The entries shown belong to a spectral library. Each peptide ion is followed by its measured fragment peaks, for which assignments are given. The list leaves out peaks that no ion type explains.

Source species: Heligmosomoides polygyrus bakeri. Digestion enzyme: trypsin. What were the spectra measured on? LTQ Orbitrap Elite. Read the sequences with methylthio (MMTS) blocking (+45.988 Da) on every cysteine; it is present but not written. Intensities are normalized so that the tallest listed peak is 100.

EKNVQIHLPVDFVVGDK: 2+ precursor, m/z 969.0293
129.102 / 9 "y1-18"
147.113 / 6 "y1"
258.145 / 5 "b2"
262.140 / 6 "y2"
319.160 / 31 "y3"
372.189 / 9 "b3"
418.228 / 27 "y4"
443.263 / 3 "a4"
471.254 / 9 "b4"
558.293 / 3 "int. PVDFV"
599.316 / 9 "b5"
664.368 / 19 "y6"
684.407 / 3 "a6"
694.388 / 8 "b6-18"
710.886 / 11 "b12(2+)"
712.401 / 15 "b6"
760.420 / 13 "b13(2+)"
783.441 / 7 "y14(2+)"
821.464 / 4 "a7"
831.451 / 6 "b7-18"
840.462 / 21 "y15(2+)"
849.460 / 19 "b7"
895.978 / 15 "b16(2+)"
904.511 / 10 "y16(2+)"
934.544 / 7 "a8"
944.532 / 11 "b8-18"
960.026 / 100 "prec-18(2+)"
962.545 / 44 "b8"
975.516 / 68 "y9"
1088.599 / 24 "y10"
1225.661 / 40 "y11"
1273.692 / 10 "b11"
1338.743 / 16 "y12"
1466.806 / 11 "y13"
1519.838 / 7 "b13"
1618.894 / 8 "b14"
Conf.: 99%

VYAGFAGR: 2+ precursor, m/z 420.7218
120.080 / 2 "F immonium"
136.075 / 56 "Y immonium"
158.092 / 1 "y1-17"
175.119 / 4 "y1"
215.117 / 2 "y2-17"
232.140 / 2 "y2"
235.142 / 71 "a2"
263.139 / 21 "b2"
276.135 / 3 "int. AGF"
286.151 / 3 "y3-17"
303.178 / 5 "y3"
334.177 / 2 "b3"
347.172 / 1 "int. AGFA"
371.188 / 2 "y7(2+)"
450.247 / 5 "y4"
507.268 / 32 "y5"
561.279 / 2 "y6-17"
578.305 / 100 "y6"
741.369 / 27 "y7"
Conf.: 99%

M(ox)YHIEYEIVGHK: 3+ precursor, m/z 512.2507
102.054 / 28 "E immonium"
136.075 / 64 "Y immonium"
167.092 / 5 "int. GH-28"
195.087 / 18 "int. GH"
220.634 / 11 "y4(2+)"
247.109 / 4 "b2-64"
277.175 / 15 "y5(2+)"
284.169 / 21 "y2"
294.154 / 18 "int. VGH"
301.129 / 5 "int. YH"
323.181 / 7 "y3-18"
332.690 / 13 "y6-18(2+)"
341.193 / 57 "y3"
345.649 / 15 "b5(2+)"
384.167 / 11 "b3-64"
407.238 / 7 "int. IVGH"
427.183 / 5 "b6(2+)"
440.261 / 100 "y4"
448.165 / 22 "b3"
497.252 / 9 "b4-64"
533.257 / 7 "a4"
553.346 / 63 "y5"
561.250 / 15 "b4"
612.823 / 12 "y10(2+)"
626.294 / 13 "b10(2+)"
662.297 / 4 "a5"
664.379 / 14 "y6-18"
682.389 / 26 "y6"
690.292 / 51 "b5"
694.354 / 5 "y11(2+)"
789.357 / 8 "b6-64"
825.362 / 6 "a6"
845.456 / 13 "y7"
853.355 / 32 "b6"
918.399 / 12 "b7-64"
974.494 / 5 "y8"
982.397 / 46 "b7"
1095.482 / 8 "b8"
Conf.: 99%

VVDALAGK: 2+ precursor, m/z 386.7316
147.110 / 8 "y1"
171.148 / 90 "a2"
199.144 / 24 "b2"
204.134 / 20 "y2"
257.159 / 1 "y3-18"
275.170 / 28 "y3"
286.139 / 5 "int. VDA"
300.155 / 16 "int. DAL"
459.293 / 14 "y5"
574.319 / 100 "y6"
673.388 / 37 "y7"
Conf.: 99%

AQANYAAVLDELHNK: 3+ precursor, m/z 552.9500
110.069 / 8 "H immonium"
136.075 / 25 "Y immonium"
172.108 / 11 "a2"
183.078 / 62 "b2-17"
186.087 / 43 "int. AN"
200.103 / 99 "b2"
207.113 / 5 "int. YA-28"
235.107 / 10 "int. YA"
242.149 / 5 "int. AAV"
250.119 / 16 "int. NY-28"
271.140 / 14 "b3"
278.114 / 15 "int. NY"
306.145 / 12 "int. YAA"
349.151 / 51 "int. ANY"
385.183 / 6 "b4"
398.215 / 37 "y3"
420.188 / 28 "int. ANYA"
434.730 / 23 "y7(2+)"
484.264 / 15 "y8(2+)"
495.222 / 6 "int. DELH"
511.299 / 18 "y4"
519.785 / 19 "y9(2+)"
531.221 / 17 "b5-17"
548.247 / 13 "b5"
555.303 / 19 "y10(2+)"
602.259 / 17 "b6-17"
619.284 / 9 "b6"
636.834 / 18 "y11(2+)"
640.343 / 23 "y5"
673.296 / 11 "b7-17"
690.322 / 12 "b7"
693.855 / 8 "y12(2+)"
720.862 / 6 "y13-17(2+)"
729.374 / 23 "y13(2+)"
738.345 / 7 "y6-17"
755.369 / 74 "y6"
784.891 / 8 "y14-17(2+)"
868.453 / 100 "y7"
967.521 / 49 "y8"
1038.559 / 60 "y9"
1109.595 / 37 "y10"
1272.659 / 8 "y11"
Conf.: 99%

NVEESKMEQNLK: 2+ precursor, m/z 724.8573
129.101 / 15 "y1-18"
147.112 / 17 "y1"
186.123 / 100 "a2"
214.118 / 59 "b2"
260.144 / 20 "int. KM"
326.135 / 4 "b3-17"
343.161 / 23 "b3"
374.239 / 9 "y3"
472.203 / 10 "b4"
502.300 / 9 "y4"
609.301 / 20 "y10-18(2+)"
618.301 / 53 "y10(2+)"
631.345 / 12 "y5"
667.836 / 21 "y11(2+)"
716.351 / 63 "prec-17(2+)"
762.383 / 27 "y6"
890.479 / 14 "y7"
977.512 / 35 "y8"
1106.552 / 31 "y9"
1235.593 / 61 "y10"
Conf.: 99%